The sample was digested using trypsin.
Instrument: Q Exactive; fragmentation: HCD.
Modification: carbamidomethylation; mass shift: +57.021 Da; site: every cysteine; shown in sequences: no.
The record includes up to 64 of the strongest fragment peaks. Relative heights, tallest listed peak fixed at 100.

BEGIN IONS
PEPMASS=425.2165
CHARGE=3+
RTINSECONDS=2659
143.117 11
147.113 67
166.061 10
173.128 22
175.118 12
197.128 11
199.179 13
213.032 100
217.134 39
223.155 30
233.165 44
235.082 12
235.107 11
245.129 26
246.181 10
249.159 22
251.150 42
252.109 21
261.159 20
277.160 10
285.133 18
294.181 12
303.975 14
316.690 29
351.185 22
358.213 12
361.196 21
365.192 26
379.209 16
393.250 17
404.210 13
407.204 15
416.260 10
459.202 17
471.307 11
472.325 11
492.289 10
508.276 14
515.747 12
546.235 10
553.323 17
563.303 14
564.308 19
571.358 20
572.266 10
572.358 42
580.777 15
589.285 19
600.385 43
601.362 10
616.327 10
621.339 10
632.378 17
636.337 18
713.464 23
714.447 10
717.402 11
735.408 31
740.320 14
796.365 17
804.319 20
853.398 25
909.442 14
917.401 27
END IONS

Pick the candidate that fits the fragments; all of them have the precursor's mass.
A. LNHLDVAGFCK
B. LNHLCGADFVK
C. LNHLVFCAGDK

B: LNHLCGADFVK. Matching the b and y ions to the spectrum gives 5 for A, 10 for B and 5 for C.

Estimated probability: 0.99
Peak assignments:
147.113	y1
197.128	y3²⁺
246.181	y2
365.192	b3
393.250	y3
508.276	y4
572.266	y10-NH3²⁺
580.777	y10²⁺
636.337	y6
796.365	y7
909.442	y8